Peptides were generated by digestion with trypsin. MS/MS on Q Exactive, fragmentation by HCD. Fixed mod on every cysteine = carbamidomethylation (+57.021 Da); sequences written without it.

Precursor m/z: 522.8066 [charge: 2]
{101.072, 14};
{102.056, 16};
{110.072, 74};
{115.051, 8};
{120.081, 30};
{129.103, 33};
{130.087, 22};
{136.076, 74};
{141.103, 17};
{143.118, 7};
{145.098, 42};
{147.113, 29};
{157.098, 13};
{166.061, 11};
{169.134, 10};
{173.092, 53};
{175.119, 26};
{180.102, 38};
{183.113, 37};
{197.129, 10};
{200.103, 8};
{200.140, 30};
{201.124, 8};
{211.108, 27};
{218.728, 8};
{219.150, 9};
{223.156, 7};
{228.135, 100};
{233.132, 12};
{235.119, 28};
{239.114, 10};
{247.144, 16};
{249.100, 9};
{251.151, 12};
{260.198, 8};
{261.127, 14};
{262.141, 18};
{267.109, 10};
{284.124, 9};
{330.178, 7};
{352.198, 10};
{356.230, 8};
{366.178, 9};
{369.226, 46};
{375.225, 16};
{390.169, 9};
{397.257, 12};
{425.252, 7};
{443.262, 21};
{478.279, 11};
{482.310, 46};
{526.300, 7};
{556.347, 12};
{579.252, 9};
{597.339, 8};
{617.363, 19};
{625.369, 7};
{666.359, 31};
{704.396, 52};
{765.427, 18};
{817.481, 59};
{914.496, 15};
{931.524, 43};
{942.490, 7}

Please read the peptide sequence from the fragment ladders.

A precursor at m/z 522.8066 with charge 2+ means a neutral mass of 1043.599 Da.

Here is the y series, read from the C-terminus and starting from water plus a proton (19.018):
y1 147.113: +128.095 = K
y2 262.141: +115.028 = D
y3 375.225: +113.084 = L/I
y? 617.363: +242.138 = a gap that fits E + L/I, or K + N (order open)
y? 704.396: +87.033 = S
y? 817.481: +113.085 = L/I
y? 931.524: +114.043 = N
Subtract the last y ion from the whole peptide (MH+): 113.08 = L/I

The steps fix LNLS{242.138}LDK, where a mass stands for residues that they leave open. Leu and Ile weigh the same, so both are written L.

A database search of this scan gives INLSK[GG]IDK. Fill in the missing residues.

242.138 Da is K[GG], whose residues add up to 242.138.
Its calculated mass is 1043.598 Da, and the precursor gives 1043.599.

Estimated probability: 0.99
Fragment assignments:
147.113 → y1
262.141 → y2
375.225 → y3
617.363 → y4
704.396 → y5
817.481 → y6
931.524 → y7
228.135 → b2
129.103 → y1-18
130.087 → y1-17
914.496 → y7-17
211.108 → b2-17
200.140 → a2
425.252 → LSK[GG]-18 internal
443.262 → LSK[GG] internal
556.347 → LSK[GG]I internal